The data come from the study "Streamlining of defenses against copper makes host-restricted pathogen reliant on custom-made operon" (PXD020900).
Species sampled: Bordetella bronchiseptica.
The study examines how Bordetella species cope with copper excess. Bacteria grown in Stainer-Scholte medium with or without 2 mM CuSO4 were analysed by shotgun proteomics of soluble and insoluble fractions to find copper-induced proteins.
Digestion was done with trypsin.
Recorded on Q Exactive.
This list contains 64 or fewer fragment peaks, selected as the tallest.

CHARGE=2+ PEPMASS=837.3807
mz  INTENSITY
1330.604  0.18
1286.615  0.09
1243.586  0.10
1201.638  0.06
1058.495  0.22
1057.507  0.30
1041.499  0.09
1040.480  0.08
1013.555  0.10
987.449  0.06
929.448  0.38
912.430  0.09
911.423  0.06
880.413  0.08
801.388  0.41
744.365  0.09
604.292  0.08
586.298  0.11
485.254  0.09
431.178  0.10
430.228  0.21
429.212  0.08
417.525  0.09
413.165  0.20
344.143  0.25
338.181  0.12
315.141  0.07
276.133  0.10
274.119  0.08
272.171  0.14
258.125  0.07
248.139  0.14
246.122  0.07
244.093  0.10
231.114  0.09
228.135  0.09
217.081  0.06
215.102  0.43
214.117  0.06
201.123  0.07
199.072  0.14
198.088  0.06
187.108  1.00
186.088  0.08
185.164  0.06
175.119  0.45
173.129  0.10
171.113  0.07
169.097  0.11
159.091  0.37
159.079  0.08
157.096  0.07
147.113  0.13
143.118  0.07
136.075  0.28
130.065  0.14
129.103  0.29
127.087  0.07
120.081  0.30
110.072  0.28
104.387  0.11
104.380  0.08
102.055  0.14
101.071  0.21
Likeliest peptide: DVESWQQGGTTFYR - 0.99
PTMs: none | Mass error: -0.8 ppm | Explained intensity: 60% | Backbone bonds with an ion: 11 of 13 | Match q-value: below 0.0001 | Source protein: PhoH family protein (L490_1714, A0ABR4RE86) | Residues: 280-293 | Organism: Bordetella bronchiseptica | Stretches of unproven order: D1-V2, G9-T10
Explained peaks:
m/z 175.119: y1
m/z 338.181: y2
m/z 485.254: y3
m/z 586.298: y4
m/z 744.365: y6
m/z 801.388: y7
m/z 929.448: y8
m/z 1057.507: y9
m/z 1243.586: y10
m/z 1330.604: y11
m/z 215.102: b2
m/z 344.143: b3
m/z 431.178: b4
m/z 1040.480: y9-17
m/z 413.165: b4-18
m/z 187.108: a2
m/z 186.088: int QG
m/z 199.072: int ES-18
m/z 217.081: int ES
m/z 246.122: int SW-28
m/z 274.119: int SW
m/z 101.071: immonium Q
m/z 102.055: immonium E
m/z 120.081: immonium F
m/z 136.075: immonium Y
m/z 159.091: immonium W